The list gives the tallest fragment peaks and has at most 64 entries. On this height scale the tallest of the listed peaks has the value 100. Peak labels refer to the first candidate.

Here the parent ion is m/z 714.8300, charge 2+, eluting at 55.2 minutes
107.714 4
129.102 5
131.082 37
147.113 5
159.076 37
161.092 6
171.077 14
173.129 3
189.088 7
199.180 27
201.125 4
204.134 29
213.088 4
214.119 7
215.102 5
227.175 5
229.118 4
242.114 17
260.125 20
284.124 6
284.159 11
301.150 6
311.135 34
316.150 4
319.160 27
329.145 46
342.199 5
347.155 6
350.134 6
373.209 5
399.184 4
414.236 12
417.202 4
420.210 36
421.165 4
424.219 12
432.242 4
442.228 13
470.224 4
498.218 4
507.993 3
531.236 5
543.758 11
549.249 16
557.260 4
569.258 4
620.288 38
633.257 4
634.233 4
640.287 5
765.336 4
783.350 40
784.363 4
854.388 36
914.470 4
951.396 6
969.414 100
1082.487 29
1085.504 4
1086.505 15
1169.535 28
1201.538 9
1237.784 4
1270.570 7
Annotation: y_1 +K = 147.113, y_2 +G = 204.134, y_3 +N(deam) = 319.160, y_4 +T = 420.210, y_5 +E = 549.249, y_6 +A = 620.288, y_7 +Y = 783.350, y_8 +A = 854.388, y_9 +D = 969.414, y_10 +I = 1082.487, y_11 +S = 1169.535, y_12 +T = 1270.570, b_2 +SA = 159.076, b_3 +T = 260.125, b_4 +S = 347.155, y_1-H2O = 129.102, y_3-H2O = 301.150, y_5-H2O = 531.236, y_7-H2O = 765.336, y_9-H2O = 951.396, b_3-H2O = 242.114, b_4-H2O = 329.145, b_5-H2O = 442.228, b_6-H2O = 557.260, a_2 = 131.082, TS-CO internal = 161.092, TS-H2O internal = 171.077, SI-CO internal = 173.129, TS internal = 189.088, SI internal = 201.125, ID internal = 229.118, SID internal = 316.150, DAY internal = 350.134, ATSI internal = 373.209
Interpretation: SATSIDAYAETN(deam)GK (confidence 0.99)
Chemical formula: C59H93N15O26; Theoretical neutral mass: 1427.6416 Da; Precursor error: +2.7 ppm; Share of listed intensity explained: 74%; Bond coverage: 12 of 13; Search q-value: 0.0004; Organism: Bacillus subtilis; Observed mass: 1427.645 Da; Order not fixed by the main ion series: S1-A2

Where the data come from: Species listed for the study: Escherichia coli and Bacillus subtilis subsp. subtilis 6051-HGW. Benchmark for protein-based stable isotope probing: Escherichia coli and Bacillus subtilis pure cultures were grown to saturation labeling with glucose in which 0 to 10% was replaced by single-carbon labeled 13C2 glucose (eight levels, triplicate cultures). Proteomes were measured to test algorithms estimating 13C content of peptides. Protease used: trypsin. Acquisition details: instrument Q Exactive Plus, fragmentation HCD.